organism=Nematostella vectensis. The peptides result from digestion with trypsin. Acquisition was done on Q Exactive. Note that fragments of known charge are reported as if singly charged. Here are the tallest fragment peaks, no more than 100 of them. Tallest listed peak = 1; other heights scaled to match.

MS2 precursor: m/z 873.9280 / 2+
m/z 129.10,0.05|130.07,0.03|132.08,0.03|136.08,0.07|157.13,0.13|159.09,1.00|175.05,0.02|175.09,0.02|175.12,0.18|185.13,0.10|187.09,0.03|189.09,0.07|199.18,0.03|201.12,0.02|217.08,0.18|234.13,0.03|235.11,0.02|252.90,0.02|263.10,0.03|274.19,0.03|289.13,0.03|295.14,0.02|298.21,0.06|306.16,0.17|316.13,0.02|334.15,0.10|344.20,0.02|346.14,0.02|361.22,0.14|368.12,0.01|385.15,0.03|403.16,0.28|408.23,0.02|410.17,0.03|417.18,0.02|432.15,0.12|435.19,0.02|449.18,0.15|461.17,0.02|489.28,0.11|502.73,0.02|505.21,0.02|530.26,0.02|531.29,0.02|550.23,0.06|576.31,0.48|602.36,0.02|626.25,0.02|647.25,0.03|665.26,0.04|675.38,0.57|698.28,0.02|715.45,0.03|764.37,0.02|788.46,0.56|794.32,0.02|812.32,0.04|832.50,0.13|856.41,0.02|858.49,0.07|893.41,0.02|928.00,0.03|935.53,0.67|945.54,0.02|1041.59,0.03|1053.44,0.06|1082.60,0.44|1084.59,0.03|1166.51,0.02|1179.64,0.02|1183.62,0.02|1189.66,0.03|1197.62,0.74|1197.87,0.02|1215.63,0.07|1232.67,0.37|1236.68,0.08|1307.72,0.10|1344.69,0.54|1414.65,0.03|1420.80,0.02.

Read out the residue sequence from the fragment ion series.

For precursor m/z 873.9280 and charge 2+: neutral mass 1745.841 Da.

y series read C-terminus first; origin at water plus a proton (19.018):
y1 175.12: +156.10 = R
y2 274.19: +99.07 = V
y3 361.22: +87.03 = S
y4 489.28: +128.06 = Q
y5 576.31: +87.03 = S
y6 675.38: +99.07 = V
y7 788.46: +113.08 = L/I
y8 935.53: +147.07 = F
y9 1082.60: +147.07 = F
y10 1197.62: +115.02 = D
y11 1344.69: +147.07 = F
MH+ minus the last y ion: 402.16 = residues left unassigned

Reading the b ions from the N-terminus, with a proton (1.007) as the start:
b2 217.08: +216.07 = a mass that would fit D + T, or E + S
b3 403.16: +186.08 = W
b4 550.23: +147.07 = F
b5 665.26: +115.03 = D
b6 812.32: +147.06 = F

Together the steps give [216.07 Da]WFDFFLVSQSVR, with each open stretch written as its mass. L is written for L/I.

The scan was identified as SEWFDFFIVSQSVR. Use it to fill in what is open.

216.07: SE, 216.075 by calculation
Whole peptide: calculated 1745.841 Da, measured 1745.841.

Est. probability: 0.99
Assignments: y1 = 175.12; y2 = 274.19; y3 = 361.22; y4 = 489.28; y5 = 576.31; y6 = 675.38; y7 = 788.46; y8 = 935.53; y9 = 1082.60; y10 = 1197.62; y11 = 1344.69; b2 = 217.08; b3 = 403.16; b4 = 550.23; b5 = 665.26; b6 = 812.32; y3-NH3 = 344.20; b3-H2O = 385.15; b5-H2O = 647.25; b6-H2O = 794.32; a2 = 189.09; int FD-CO = 235.11; int FD = 263.10; int FF = 295.14; int WF-CO = 306.16; int EW = 316.13; int WF = 334.15; int FFI = 408.23; int WFD = 449.18; Imm-W = 159.09